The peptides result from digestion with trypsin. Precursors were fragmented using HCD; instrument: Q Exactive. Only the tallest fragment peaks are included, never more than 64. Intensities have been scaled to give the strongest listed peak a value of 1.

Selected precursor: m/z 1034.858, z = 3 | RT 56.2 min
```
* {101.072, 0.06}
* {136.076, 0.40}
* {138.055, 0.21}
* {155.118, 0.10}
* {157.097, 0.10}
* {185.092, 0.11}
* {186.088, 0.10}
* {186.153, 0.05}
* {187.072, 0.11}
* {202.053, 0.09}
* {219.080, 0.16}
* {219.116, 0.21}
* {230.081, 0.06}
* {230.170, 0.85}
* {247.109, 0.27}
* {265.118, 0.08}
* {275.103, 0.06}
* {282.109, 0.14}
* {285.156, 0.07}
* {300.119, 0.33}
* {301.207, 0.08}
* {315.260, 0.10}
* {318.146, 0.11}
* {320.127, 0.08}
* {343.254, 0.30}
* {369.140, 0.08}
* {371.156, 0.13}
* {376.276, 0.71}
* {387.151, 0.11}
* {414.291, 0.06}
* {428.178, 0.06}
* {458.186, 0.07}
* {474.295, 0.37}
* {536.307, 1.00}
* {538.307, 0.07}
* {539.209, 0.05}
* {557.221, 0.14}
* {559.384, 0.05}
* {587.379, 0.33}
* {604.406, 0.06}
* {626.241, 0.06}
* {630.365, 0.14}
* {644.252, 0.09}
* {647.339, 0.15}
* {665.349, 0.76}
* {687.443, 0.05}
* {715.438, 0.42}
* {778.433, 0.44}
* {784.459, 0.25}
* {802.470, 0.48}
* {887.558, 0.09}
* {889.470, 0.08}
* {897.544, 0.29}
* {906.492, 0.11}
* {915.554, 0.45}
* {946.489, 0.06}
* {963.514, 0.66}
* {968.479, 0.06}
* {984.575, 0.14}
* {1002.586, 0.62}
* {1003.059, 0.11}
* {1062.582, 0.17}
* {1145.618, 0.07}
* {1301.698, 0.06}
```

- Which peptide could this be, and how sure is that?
  (+229.16)-LMLQSISPSDAGEYTAM(+15.99)VGQLEC(+57.02)K(+229.16) (99%)

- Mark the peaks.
  101.072 [imm. Q]; 136.076 [imm. Y]; 157.097 [int. VG]; 185.092 [int. SP]; 186.088 [int. GQ]; 187.072 [int. DA]; 219.080 [int. AM(+15.99)]; 230.170 [cleaved tag]; 247.109 [int. YT-H2O]; 265.118 [int. YT]; 282.109 [int. PSD-H2O]; 285.156 [int. VGQ]; 300.119 [int. PSD]; 315.260 [a1]; 318.146 [int. AM(+15.99)V]; 320.127 [int. TAM(+15.99)]; 343.254 [b1]; 371.156 [int. PSDA]; 376.276 [y1]; 387.151 [int. SPSD]; 428.178 [int. PSDAG]; 474.295 [b2]; 536.307 [y2]; 557.221 [int. PSDAGE]; 559.384 [a3]; 587.379 [b3]; 647.339 [y3-H2O]; 665.349 [y3]; 687.443 [a4]; 715.438 [b4]; 778.433 [y4]; 784.459 [b5-H2O]; 802.470 [b5]; 887.558 [a6]; 889.470 [y5-NH3]; 897.544 [b6-H2O]; 906.492 [y5]; 915.554 [b6]; 946.489 [y6-NH3]; 963.514 [y6]; 984.575 [b7-H2O]; 1002.586 [b7]; 1062.582 [y7]; 1145.618 [y8-CH4SO]; 1301.698 [b10]